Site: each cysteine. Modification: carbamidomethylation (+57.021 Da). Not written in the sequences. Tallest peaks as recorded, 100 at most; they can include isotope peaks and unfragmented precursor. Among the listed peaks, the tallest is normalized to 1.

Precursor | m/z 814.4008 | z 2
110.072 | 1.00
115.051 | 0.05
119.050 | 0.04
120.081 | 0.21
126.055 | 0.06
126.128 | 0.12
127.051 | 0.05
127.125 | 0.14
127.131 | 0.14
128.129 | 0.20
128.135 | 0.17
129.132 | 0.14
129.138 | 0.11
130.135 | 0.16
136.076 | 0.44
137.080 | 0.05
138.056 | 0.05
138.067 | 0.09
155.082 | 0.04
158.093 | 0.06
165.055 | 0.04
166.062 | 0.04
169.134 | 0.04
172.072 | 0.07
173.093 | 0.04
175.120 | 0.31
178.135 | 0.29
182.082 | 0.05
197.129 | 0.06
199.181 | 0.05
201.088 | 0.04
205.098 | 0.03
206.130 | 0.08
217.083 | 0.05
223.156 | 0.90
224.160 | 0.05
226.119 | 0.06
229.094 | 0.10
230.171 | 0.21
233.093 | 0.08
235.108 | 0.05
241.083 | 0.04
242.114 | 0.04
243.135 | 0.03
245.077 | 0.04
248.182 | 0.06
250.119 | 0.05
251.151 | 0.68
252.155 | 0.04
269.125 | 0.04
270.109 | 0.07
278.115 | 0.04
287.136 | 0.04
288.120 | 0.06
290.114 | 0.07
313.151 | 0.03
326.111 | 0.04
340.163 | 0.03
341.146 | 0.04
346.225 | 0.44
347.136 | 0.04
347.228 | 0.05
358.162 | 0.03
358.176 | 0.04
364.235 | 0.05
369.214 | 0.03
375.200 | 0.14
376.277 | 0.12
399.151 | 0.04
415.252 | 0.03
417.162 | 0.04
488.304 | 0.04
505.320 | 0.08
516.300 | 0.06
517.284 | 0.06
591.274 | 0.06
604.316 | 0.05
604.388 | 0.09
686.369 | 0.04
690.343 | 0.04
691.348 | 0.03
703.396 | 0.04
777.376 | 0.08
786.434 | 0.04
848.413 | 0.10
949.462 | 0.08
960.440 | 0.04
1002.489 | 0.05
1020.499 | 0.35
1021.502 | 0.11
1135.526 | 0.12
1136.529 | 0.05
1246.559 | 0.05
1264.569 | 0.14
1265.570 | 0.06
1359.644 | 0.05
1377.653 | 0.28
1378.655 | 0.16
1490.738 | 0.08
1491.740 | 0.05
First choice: HLLEN[+0.9840]ATASVSEAER 0.99
Modifications: deamidation on N5
Elemental formula: C67H110N20O27
Theoretical neutral mass: 1626.7849 Da
Mass error: +1.3 ppm
Source protein: Endothelin-converting enzyme 1 (Ece1, Q4PZA2)
Species: Mus musculus
Fragment assignments: H immonium 110.072; int. AT-H2O 155.082; y(1)-NH3 158.093; int. AT 173.093; y(1) 175.120; int. EA 201.088; int. SE 217.083; a(2) 223.156; a(2) isotope 224.160; int. LE 243.135; int. EN[+0.9840] 245.077; b(2) 251.151; b(2) isotope 252.155; int. N[+0.9840]AT-H2O 270.109; y(2)-NH3 287.136; int. N[+0.9840]AT 288.120; b(3)-H2O 346.225; b(3)-H2O isotope 347.228; int. LEN[+0.9840] 358.162; y(3)-NH3 358.176; b(3) 364.235; y(3) 375.200; int. EN[+0.9840]AT 417.162; y(5) 591.274; y(6) 690.343; y(6) isotope 691.348; y(7) 777.376; y(8) 848.413; y(9) 949.462; y(10)-H2O 1002.489; y(10) 1020.499; y(10) isotope 1021.502; y(11) 1135.526; y(11) isotope 1136.529; y(12)-H2O 1246.559; y(12) 1264.569; y(12) isotope 1265.570; y(13)-H2O 1359.644; y(13) 1377.653; y(13) isotope 1378.655; y(14) 1490.738; y(14) isotope 1491.740

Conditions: The analysed material came from Mus musculus. Conditions of this sample: strain: C57BL/6J; material: pancreatic islets.